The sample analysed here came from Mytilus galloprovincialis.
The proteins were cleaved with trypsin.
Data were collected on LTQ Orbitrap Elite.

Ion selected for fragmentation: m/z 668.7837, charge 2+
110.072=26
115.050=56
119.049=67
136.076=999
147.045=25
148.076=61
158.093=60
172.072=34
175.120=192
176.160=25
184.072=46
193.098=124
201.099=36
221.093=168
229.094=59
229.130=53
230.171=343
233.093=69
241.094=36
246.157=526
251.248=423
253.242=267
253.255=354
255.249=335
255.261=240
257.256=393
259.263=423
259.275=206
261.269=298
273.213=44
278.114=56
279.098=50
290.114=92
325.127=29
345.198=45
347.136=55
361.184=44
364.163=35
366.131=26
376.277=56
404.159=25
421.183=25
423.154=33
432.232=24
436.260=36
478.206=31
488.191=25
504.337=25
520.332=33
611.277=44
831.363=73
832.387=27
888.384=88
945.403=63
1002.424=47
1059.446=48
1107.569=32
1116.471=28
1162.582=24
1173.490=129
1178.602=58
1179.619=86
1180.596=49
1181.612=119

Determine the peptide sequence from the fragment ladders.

Precursor at m/z 668.7837 and 2+, hence neutral mass 1335.553 Da.

y ions read from the C-terminal end; the starting point is water plus a proton (19.018):
y1 175.120: +156.102 = R
y2 246.157: +71.037 = A
y3 361.184: +115.027 = D
y5 611.277: +250.093 = perhaps S + Y (order unknown)
y7 831.363: +220.086 = perhaps G + Y (order unknown)
y8 888.384: +57.021 = G
y9 945.403: +57.019 = G
y10 1002.424: +57.021 = G
y11 1059.446: +57.022 = G
y12 1116.471: +57.025 = G
y13 1173.490: +57.019 = G
The gap from the last y ion to the whole peptide (MH+) is 163.07, which corresponds to Y

b ladder, read from the N-terminal end, beginning with a proton (1.007):
b2 221.093: +220.086 = perhaps G + Y (order unknown)
b3 278.114: +57.021 = G

Reading, N- to C-terminus: YGGGGGG{220.086}{250.093}DAR (unresolved stretches are given as masses).

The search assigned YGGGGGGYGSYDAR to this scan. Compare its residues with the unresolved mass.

YG weighs 220.085, for the gap of 220.086.
SY weighs 250.095, for the gap of 250.093.
The peptide's calculated mass is 1335.548 Da.

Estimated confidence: secure
Matched peaks: Y immonium (136.076), y2 (246.157), y1 (175.120), b2 (221.093), y13 (1173.490), a2 (193.098), y8 (888.384), y7 (831.363), y9 (945.403), y1-NH3 (158.093), internal GGGG (229.094), b3 (278.114), y2-NH3 (229.130), y11 (1059.446), y10 (1002.424), y5 (611.277), y3 (361.184), internal GGG (172.072), internal GSYD (423.154), y12 (1116.471), internal SYD (366.131), b7-H2O (488.191)